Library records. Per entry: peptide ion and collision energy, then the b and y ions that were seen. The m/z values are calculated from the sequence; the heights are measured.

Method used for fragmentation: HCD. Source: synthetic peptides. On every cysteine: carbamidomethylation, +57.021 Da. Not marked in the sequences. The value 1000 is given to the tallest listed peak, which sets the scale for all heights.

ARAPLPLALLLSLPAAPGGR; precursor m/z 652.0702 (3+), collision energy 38
175.119[175] "y1",
303.690[54] "b6 2+",
313.174[57] "y7 2+",
360.232[70] "b7 2+",
386.215[144] "y4",
395.750[336] "b8 2+",
452.292[224] "b9 2+",
457.252[47] "y5",
508.834[59] "b10 2+",
509.319[105] "b5",
528.289[59] "y6",
625.342[1000] "y7",
738.426[103] "y8",
790.493[314] "b8",
825.458[267] "y9",
903.577[396] "b9",
938.542[104] "y10",
1016.661[78] "b10"

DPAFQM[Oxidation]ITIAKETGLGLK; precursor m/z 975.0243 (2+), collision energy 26
147.113[28] "y1",
213.087[35] "b2",
284.124[57] "b3",
317.218[29] "y3",
431.193[101] "b4",
559.251[42] "b5",
588.372[40] "y6",
706.286[57] "b6",
717.414[49] "y7",
819.371[140] "b7",
833.466[141] "y15 2+",
845.509[43] "y8",
868.984[34] "y16 2+",
916.546[117] "y9",
917.511[1000] "y17 2+",
1029.630[28] "y10",
1130.678[191] "y11",
1243.762[54] "y12",
1518.856[37] "y14"

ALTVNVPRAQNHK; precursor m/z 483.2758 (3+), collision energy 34
147.113[147] "y1",
185.128[256] "b2",
284.172[98] "y2",
286.176[49] "b3",
425.736[136] "y7 2+",
475.270[63] "y8 2+",
532.291[334] "y9 2+",
581.826[294] "y10 2+",
632.349[1000] "y11 2+",
850.464[213] "y7",
1063.576[90] "y9"

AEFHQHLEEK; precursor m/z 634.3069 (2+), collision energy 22
147.113[117] "y1",
201.087[76] "b2",
276.155[399] "y2",
405.198[124] "y3",
460.733[177] "y7 2+",
485.214[191] "b4",
496.733[41] "b8 2+",
518.282[108] "y4",
534.267[1000] "y8 2+",
561.254[177] "b9 2+",
598.788[100] "y9 2+",
613.273[190] "b5",
655.341[207] "y5",
750.332[92] "b6",
783.400[197] "y6",
863.416[161] "b7",
920.458[158] "y7",
992.458[414] "b8",
1067.527[61] "y8",
1121.501[135] "b9"